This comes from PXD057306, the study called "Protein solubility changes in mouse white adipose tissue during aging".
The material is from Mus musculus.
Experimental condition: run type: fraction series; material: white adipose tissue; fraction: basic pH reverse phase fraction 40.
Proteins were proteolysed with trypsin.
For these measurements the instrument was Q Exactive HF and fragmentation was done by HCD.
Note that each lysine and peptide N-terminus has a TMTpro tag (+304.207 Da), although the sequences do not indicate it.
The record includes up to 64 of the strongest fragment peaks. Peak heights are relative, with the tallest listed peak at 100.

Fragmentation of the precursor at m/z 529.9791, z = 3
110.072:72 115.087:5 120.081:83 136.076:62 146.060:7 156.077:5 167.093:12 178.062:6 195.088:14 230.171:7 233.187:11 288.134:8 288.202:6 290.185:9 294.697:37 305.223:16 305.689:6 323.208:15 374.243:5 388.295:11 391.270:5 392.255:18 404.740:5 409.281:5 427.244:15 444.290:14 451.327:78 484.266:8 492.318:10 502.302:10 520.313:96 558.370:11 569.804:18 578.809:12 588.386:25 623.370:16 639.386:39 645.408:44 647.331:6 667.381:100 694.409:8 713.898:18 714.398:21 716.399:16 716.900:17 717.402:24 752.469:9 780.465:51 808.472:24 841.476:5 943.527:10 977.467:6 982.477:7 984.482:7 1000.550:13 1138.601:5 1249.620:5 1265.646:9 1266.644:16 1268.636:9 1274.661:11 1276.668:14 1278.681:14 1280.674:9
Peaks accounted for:
- y(1) +K, 451.327
- y(2) +H, 588.386
- y(2)^2, 294.697
- y(3) +G, 645.408
- y(3)^2, 323.208
- y(4) +Y, 808.472
- y(4)^2, 404.740
- b(1) +S, 392.255
- b(2) +Q, 520.313
- b(3) +F, 667.381
- b(4) +L, 780.465
- b(5) +Y, 943.527
- b(6) +G, 1000.550
- b(2)-18, 502.302
- a(2), 492.318
- a(3), 639.386
- a(4), 752.469
- int GH-28, 167.093
- int GH, 195.088
- imm. H, 110.072
- imm. F, 120.081
- imm. Y, 136.076
Likeliest peptide: SQFLYGHK
Confidence in the match: 99%
Lower-ranked matches: nothing close
Modifications: only the fixed ones
Formula: C62[13C]14H116N14[15N]4O18
Calculated mass: 1586.9066 Da
Mass error: +5.6 ppm
Matched intensity: 66%
Cleavages seen: 7 of 7
From protein: Seminal vesicle secretory protein 3B (Svs3b, Q8BZH8)